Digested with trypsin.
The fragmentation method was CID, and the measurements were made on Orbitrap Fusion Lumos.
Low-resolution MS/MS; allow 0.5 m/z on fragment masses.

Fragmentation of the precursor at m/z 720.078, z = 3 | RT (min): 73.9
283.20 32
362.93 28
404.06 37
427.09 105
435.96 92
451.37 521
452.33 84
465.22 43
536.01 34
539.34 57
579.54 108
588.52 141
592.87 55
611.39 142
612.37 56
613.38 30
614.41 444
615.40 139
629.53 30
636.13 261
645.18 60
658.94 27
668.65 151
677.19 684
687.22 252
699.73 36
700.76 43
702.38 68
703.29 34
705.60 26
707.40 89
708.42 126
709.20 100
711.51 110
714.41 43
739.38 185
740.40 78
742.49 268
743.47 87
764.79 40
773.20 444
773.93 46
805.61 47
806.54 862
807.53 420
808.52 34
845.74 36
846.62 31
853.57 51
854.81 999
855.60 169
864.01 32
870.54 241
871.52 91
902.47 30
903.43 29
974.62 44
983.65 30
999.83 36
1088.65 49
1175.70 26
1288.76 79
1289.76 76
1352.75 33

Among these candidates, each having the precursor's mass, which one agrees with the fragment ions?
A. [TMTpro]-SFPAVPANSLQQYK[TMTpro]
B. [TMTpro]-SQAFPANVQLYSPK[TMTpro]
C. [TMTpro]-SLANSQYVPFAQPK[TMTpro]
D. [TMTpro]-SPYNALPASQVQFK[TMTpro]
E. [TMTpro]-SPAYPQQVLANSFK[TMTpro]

The answer is [TMTpro]-SFPAVPANSLQQYK[TMTpro], option A. Compare the matched b and y ions: 19 for A, 1 for B, 1 for C, 1 for D and 6 for E.

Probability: 0.99
Peak identities: [(435.96, "y4++"), (451.37, "y1"), (452.33, "y1 13C"), (539.34, "b2"), (579.54, "b9-H2O++"), (588.52, "b9++"), (592.87, "y7++"), (614.41, "y2"), (615.40, "y2 13C"), (636.13, "b10-H2O++"), (677.19, "y9++"), (707.40, "b4"), (742.49, "y3"), (743.47, "y3 13C"), (773.20, "b12++"), (806.54, "b5"), (807.53, "b5 13C"), (853.57, "y4-NH3"), (854.81, "b13++"), (870.54, "y4"), (871.52, "y4 13C"), (974.62, "b7"), (983.65, "y5"), (1088.65, "b8"), (1175.70, "b9"), (1288.76, "b10"), (1289.76, "b10 13C"), (1352.75, "y9")]